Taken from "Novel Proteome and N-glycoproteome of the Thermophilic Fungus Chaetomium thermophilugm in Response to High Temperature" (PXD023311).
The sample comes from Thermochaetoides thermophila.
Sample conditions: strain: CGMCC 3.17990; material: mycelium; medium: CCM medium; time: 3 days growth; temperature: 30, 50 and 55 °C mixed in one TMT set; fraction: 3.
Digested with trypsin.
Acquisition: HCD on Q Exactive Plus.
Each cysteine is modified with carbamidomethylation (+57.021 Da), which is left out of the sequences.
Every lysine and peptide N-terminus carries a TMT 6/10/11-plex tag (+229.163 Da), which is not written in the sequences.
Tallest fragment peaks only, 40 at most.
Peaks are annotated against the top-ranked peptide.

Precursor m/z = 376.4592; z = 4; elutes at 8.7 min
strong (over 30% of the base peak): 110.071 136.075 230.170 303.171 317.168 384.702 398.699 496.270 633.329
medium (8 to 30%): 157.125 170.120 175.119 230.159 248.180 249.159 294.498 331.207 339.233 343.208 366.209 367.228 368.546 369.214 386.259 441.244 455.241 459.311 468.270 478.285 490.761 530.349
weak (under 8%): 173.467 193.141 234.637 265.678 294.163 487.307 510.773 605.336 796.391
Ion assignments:
mz,ion
367.228,b1
496.270,b2
633.329,b3
317.168,b3(2+)
796.391,b4
398.699,b4(2+)
455.241,b5(2+)
490.761,b6(2+)
459.311,y2-CH4SO
530.349,y3-CH4SO
339.233,a1
605.336,a3
110.071,imm H
136.075,imm Y
230.170,whole tag
Best match: HEHYLAM[+15.9949]K
Conf.: 99%
Elemental formula: C62[13C]8H109N15[15N]2O17S
Intensity explained: 61%
Cleavages seen: 6 of 7
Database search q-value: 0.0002
Source protein: Sterol 24-C-methyltransferase (CTHT_0006340, G0RYD9)
Precursor neutral mass: 1501.808 Da
Order not shown by the fragments: M7-K8